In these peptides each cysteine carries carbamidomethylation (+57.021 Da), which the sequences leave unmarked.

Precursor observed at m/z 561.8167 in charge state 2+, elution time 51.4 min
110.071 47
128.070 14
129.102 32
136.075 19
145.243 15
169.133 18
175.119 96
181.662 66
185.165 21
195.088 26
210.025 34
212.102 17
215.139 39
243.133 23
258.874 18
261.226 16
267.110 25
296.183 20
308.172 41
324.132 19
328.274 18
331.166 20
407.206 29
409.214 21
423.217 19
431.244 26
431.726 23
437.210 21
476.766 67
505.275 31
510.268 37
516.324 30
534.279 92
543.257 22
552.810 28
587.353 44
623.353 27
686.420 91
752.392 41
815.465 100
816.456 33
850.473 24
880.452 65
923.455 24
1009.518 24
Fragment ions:
| m/z | ion |
|---|---|
| 110.071 | H immonium |
| 175.119 | y1 |
| 308.172 | b3 |
| 324.132 | GHE internal |
| 437.210 | b4 |
| 476.766 | y8++ |
| 505.275 | y9++ |
| 552.810 | parent-H2O++ |
| 587.353 | y5 |
| 686.420 | y6 |
| 815.465 | y7 |
Interpretation: IGHEVAIIDR
Certainty: high, 99%
Chemical formula: C49H83N15O15
Calculated monoisotopic mass: 1121.6193 Da
Precursor error: -0.4 ppm
Bond coverage: 6 of 9
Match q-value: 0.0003
Protein: Trk system potassium uptake protein TrkA (ceoB, I6XF25)
Measured neutral mass: 1121.619 Da
Apparently also in the isolation window: LEQEIATYR, charge 2, m/z 561.79; its peaks: b2 243.133, y4 510.268, y5 623.353, y6 752.392, y7 880.452

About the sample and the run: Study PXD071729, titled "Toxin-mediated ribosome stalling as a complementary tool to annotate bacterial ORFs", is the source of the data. The sample was obtained from Mycobacterium tuberculosis H37Rv. The peptides result from digestion with trypsin. Measured on Orbitrap Eclipse.